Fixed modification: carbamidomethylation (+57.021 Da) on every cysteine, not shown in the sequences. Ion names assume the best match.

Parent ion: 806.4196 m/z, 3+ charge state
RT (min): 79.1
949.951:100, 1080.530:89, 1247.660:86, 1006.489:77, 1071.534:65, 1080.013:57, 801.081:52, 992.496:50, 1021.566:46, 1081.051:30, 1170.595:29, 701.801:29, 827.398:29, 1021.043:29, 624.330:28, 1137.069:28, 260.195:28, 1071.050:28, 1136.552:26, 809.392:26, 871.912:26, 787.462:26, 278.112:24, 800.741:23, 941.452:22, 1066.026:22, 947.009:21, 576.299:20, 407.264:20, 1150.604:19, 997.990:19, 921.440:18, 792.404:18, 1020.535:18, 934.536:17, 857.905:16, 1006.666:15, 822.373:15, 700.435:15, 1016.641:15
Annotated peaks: y11^2 at 624.330, y6 at 700.435, y7 at 787.462, p-NH3^3 at 800.741, p-NH3^3 13C at 801.081, b8-H2O at 809.392, b8 at 827.398, y8 at 934.536, y9 at 1021.566, b10 at 1071.534, y10 at 1150.604, b11 at 1170.595, y11 at 1247.660
Sequence: EAIFHAGTPFVPESFSGLELLR [probable]
Molecular formula: C113H169N27O32
Matched intensity: 35%
Bonds covered: 8 of 21
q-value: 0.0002
Neutral mass: 2416.237 Da
Order not fixed by the main ion series: E1-T8, P9-F10, G17-R22

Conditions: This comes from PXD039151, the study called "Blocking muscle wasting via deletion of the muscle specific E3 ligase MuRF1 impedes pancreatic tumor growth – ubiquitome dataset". Organism: Mus musculus. The digestion used trypsin. Fragmentation: HCD; instrument: Orbitrap Fusion Lumos.